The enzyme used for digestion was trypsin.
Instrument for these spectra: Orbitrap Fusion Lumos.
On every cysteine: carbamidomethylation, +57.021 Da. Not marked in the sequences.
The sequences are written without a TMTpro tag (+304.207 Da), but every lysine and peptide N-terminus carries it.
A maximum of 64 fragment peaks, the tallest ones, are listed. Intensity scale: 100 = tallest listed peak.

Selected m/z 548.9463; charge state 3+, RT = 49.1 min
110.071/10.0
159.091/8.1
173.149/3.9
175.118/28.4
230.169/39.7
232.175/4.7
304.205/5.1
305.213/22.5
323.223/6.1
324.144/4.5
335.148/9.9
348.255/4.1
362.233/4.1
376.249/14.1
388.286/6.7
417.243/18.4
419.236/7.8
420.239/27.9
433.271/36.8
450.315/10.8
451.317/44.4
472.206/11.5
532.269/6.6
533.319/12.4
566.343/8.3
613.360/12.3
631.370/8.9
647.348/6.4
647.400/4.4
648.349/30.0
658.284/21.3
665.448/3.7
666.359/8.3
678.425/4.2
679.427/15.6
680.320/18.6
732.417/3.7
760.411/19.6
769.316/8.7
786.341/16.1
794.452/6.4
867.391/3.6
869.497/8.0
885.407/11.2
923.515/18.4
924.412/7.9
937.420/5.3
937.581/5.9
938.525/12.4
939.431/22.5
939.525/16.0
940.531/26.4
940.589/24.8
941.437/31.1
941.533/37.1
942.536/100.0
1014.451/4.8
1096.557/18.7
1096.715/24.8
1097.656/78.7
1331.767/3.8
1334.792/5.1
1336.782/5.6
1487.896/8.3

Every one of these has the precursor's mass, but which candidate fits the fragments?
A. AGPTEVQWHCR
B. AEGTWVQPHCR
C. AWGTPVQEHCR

Candidate A, AGPTEVQWHCR.

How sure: 0.99
Peaks accounted for: 110.071 [H immonium], 159.091 [W immonium], 175.118 [y1+], 305.213 [tag ion], 335.148 [y2+], 348.255 [a1+], 376.249 [b1+], 433.271 [b2+], 472.206 [y3+], 613.360 [b4-H2O+], 631.370 [b4+], 658.284 [y4+], 732.417 [a5+], 760.411 [b5+], 769.316 [y5-NH3+], 786.341 [y5+], 885.407 [y6+], 1014.451 [y7+]